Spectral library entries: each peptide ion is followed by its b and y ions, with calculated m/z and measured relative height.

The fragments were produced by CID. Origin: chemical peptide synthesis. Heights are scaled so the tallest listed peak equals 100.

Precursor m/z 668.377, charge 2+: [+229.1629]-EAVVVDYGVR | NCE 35
<peaks>
331.209; 3 = y3
359.213; 5 = b1
430.250; 5 = b2
494.272; 100 = y4
529.318; 9 = b3
609.299; 2 = y5
628.387; 9 = b4
708.367; 2 = y6
727.455; 5 = b5
807.436; 5 = y7
842.482; 84 = b6
906.504; 4 = y8
977.541; 6 = y9
1005.545; 2 = b7
1062.567; 3 = b8
1161.635; 3 = b9
</peaks>

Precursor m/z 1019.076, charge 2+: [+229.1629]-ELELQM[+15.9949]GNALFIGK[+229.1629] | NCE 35
<peaks>
359.213; 21 = b1
376.276; 100 = y1
433.297; 15 = y2
472.297; 30 = b2
524.821; 6 = y8^2
546.381; 22 = y3
598.339; 1 = y9^2
601.339; 12 = b3
662.368; 8 = y10^2
693.450; 3 = y4
714.424; 11 = b4
718.910; 36 = y11^2
783.432; 11 = y12^2
806.534; 50 = y5
839.974; 12 = y13^2
842.482; 9 = b5
877.571; 13 = y6
989.518; 40 = b6
991.614; 84 = y7
1046.539; 8 = b7
1048.635; 17 = y8
1160.582; 5 = b8
1195.671; 14 = y9
1231.619; 30 = b9
1323.729; 7 = y10
1344.703; 2 = b10
1436.813; 4 = y11
1491.771; 8 = b11
1565.856; 17 = y12
1604.856; 6 = b12
1661.877; 55 = b13
1678.940; 24 = y13
</peaks>

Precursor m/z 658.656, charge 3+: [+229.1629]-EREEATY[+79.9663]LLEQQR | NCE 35
<peaks>
216.122; 4 = y3^2
258.161; 13 = b2^2
303.178; 6 = y2
322.682; 24 = b3^2
337.185; 2 = y5^2
359.213; 7 = b1
387.203; 100 = b4^2
393.727; 1 = y6^2
422.722; 37 = b5^2
431.236; 41 = y3
473.246; 31 = b6^2
515.314; 3 = b2
560.279; 36 = y4
565.766; 3 = y8^2
594.760; 42 = b7^2
601.284; 3 = y9^2
644.357; 12 = b3
651.302; 12 = b8^2
673.363; 34 = y5
707.844; 35 = b9^2
772.366; 49 = b10^2
773.399; 14 = b4
786.447; 26 = y6
808.377; 5 = y12^2
836.395; 18 = b11^2
844.436; 5 = b5
900.424; 19 = b12^2
945.484; 2 = b6
1029.476; 16 = y7
1130.524; 26 = y8
1188.514; 2 = b7
1201.561; 17 = y9
1301.598; 2 = b8
1330.604; 1 = y10
</peaks>

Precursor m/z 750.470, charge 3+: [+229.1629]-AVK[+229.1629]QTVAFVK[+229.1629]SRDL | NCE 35
<peaks>
301.207; 18 = b1
379.270; 18 = b3^2
400.276; 18 = b2
443.300; 27 = b4^2
490.262; 18 = y4
493.824; 82 = b5^2
543.358; 82 = b6^2
547.332; 9 = y7^2
578.876; 91 = b7^2
582.851; 18 = y8^2
652.411; 45 = b8^2
682.909; 64 = y10^2
701.945; 100 = b9^2
757.534; 9 = b3
847.520; 27 = y5
880.574; 27 = b10^2
885.592; 9 = b4
924.090; 27 = b11^2
925.567; 55 = y12^2
946.588; 27 = y6
975.101; 27 = y13^2
986.640; 9 = b5
1002.140; 18 = b12^2
1085.708; 9 = b6
1093.657; 27 = y7
1156.745; 18 = b7
1164.694; 36 = y8
1263.762; 18 = y9
</peaks>

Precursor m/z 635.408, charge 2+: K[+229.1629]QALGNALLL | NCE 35
<peaks>
245.186; 3 = y2
429.307; 1 = y4
456.777; 5 = b7^2
486.324; 3 = b2
513.319; 30 = b8^2
557.361; 5 = b3
569.861; 100 = b9^2
600.372; 3 = y6
670.445; 4 = b4
713.456; 1 = y7
727.466; 1 = b5
784.493; 2 = y8
841.509; 2 = b6
912.551; 4 = y9
1025.630; 5 = b8
</peaks>